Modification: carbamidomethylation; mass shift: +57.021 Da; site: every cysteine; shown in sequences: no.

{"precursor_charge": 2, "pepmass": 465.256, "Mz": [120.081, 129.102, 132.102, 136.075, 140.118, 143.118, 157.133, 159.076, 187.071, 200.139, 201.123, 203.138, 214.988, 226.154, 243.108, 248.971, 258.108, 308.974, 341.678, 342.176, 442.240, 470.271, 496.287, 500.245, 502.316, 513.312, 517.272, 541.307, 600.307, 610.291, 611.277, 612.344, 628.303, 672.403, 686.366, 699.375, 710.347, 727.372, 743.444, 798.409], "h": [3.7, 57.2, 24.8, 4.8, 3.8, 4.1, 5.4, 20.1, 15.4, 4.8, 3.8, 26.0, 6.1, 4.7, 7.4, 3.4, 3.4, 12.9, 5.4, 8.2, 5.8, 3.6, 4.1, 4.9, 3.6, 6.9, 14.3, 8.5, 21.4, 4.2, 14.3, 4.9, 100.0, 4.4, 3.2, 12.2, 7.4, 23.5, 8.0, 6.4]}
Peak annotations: 628.30 is b6, 203.14 is y2, 132.10 is y1, 727.37 is b7, 600.31 is a6, 159.08 is a2, 187.07 is b2, 611.28 is b6-NH3, 699.38 is a7, 342.18 is NQV internal, 743.44 is y7, 710.35 is b7-NH3, 243.11 is NQ internal, 798.41 is b8, 442.24 is AKNQ internal, 500.25 is b5, 200.14 is AK internal, 672.40 is y6, 610.29 is b6-H2O, 470.27 is KNQV internal, 258.11 is b3
Proposed peptides:
* DAAKNQVAL (0.99)
Intensity explained: 67%; Protein match: Heat shock 70 kDa protein 1A (HSPA1A, P0DMV8); Neutral mass: 928.497 Da; Stretches of unproven order: D1-A2, K4-N5

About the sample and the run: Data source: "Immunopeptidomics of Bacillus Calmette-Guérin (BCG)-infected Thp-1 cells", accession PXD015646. Data were acquired on peptides that had not been treated with a protease. Analysis was carried out on Orbitrap Fusion Lumos.